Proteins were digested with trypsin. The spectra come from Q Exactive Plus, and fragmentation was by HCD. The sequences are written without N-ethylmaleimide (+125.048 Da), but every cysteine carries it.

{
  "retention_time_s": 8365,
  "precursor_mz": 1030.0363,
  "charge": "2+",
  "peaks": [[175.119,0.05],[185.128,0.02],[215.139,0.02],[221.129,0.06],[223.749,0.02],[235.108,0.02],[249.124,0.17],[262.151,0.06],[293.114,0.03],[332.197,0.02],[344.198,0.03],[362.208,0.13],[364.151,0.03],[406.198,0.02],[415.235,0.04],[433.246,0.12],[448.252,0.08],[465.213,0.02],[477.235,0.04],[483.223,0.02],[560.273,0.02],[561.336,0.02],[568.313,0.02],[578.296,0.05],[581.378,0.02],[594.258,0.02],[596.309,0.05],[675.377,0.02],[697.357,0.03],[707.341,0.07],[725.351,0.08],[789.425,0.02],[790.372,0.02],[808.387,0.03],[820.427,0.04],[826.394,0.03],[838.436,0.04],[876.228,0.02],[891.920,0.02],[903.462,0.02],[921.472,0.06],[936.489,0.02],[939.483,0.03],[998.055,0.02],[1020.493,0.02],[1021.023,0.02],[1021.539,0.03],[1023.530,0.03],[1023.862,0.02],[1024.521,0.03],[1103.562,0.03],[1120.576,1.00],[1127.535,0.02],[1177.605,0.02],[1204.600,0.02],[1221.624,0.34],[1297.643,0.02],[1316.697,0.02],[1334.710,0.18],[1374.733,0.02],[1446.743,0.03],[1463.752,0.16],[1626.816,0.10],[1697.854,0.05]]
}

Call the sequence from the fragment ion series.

The precursor at m/z 1030.0363, charge 2+, has a neutral mass of 2058.058 Da.

Beginning at water plus a proton (19.018), read the y ions from the C-terminus:
y1 175.119: +156.101 = R
y2 262.151: +87.032 = S
y4 448.252: +186.101 = tentatively S + V, order unknown
y5 561.336: +113.084 = L/I
y6 675.377: +114.041 = N
y7 789.425: +114.048 = N
y8 936.489: +147.064 = F
y9 1023.530: +87.041 = S
y10 1120.576: +97.046 = P
y11 1221.624: +101.048 = T
y12 1334.710: +113.086 = L/I
y13 1463.752: +129.042 = tentatively E
y14 1626.816: +163.064 = Y
y15 1697.854: +71.038 = A
Last y ion to whole peptide (MH+): 361.21 = an open gap

b fragments, read from the N-terminus, starting with one proton (1.007):
b2 249.124: +248.117 = tentatively F + T, order unknown
b3 362.208: +113.084 = L/I
b4 433.246: +71.038 = A
b5 596.309: +163.063 = Y
b6 725.351: +129.042 = tentatively E
b7 838.436: +113.085 = L/I
b8 939.483: +101.047 = T

These steps get as far as [248.117 Da]LAY[129.042 Da]LTPSFNNL[186.101 Da]SR, leaving the gaps open. I and L are not distinguished.

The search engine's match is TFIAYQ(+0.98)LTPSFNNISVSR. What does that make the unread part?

The gap of 248.117 is TF, calculated 248.116.
The gap of 129.042 is Q(+0.98), calculated 129.043.
The gap of 186.101 is SV, calculated 186.100.
Whole peptide: calculated 2058.042 Da, measured 2058.058.

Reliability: 99%
Assigned peaks: 175.119 = y1 | 185.128 = int(IA) | 215.139 = int(LT) | 221.129 = a2 | 235.108 = int(AY) | 249.124 = b2 | 262.151 = y2 | 293.114 = int(YQ(+0.98)) | 332.197 = int(FIA) | 344.198 = b3-H2O | 362.208 = b3 | 364.151 = int(AYQ(+0.98)) | 406.198 = int(YQ(+0.98)L) | 415.235 = b4-H2O | 433.246 = b4 | 448.252 = y4 | 477.235 = int(IAYQ(+0.98)) | 561.336 = y5 | 568.313 = a5 | 578.296 = b5-H2O | 596.309 = b5 | 675.377 = y6 | 697.357 = a6 | 707.341 = b6-H2O | 725.351 = b6 | 789.425 = y7 | 820.427 = b7-H2O | 838.436 = b7 | 921.472 = b8-H2O | 936.489 = y8 | 939.483 = b8 | 1021.023 = precursor-H2O++ | 1023.530 = y9 | 1120.576 = y10 | 1204.600 = y11-NH3 | 1221.624 = y11 | 1316.697 = y12-H2O | 1334.710 = y12 | 1463.752 = y13 | 1626.816 = y14 | 1697.854 = y15